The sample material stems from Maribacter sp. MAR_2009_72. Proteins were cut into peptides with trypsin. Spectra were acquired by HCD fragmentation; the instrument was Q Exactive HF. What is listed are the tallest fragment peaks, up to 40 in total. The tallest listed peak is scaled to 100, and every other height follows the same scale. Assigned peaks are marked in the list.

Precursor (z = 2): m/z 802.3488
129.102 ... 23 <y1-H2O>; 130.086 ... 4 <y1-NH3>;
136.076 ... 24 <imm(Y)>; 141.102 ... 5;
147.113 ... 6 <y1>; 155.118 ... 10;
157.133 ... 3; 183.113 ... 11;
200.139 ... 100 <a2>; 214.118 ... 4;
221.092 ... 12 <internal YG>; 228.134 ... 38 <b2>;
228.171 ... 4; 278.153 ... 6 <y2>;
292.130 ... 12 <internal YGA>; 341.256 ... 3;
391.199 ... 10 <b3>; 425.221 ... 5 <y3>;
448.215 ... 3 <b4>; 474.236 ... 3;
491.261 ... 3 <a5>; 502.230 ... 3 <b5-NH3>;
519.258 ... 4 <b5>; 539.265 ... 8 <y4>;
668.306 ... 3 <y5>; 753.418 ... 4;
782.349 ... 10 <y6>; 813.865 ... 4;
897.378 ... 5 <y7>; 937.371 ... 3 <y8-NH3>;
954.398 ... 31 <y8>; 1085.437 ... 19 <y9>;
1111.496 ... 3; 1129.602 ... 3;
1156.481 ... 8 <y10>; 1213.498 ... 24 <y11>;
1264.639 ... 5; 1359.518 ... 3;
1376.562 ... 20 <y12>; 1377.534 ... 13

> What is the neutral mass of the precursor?
The expression (m/z − 1.00728) × 2 evaluates to 1602.683 Da.

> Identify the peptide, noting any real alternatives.
NIYGAMGDNENFMK
Match probability: 99%
Close rivals: nothing close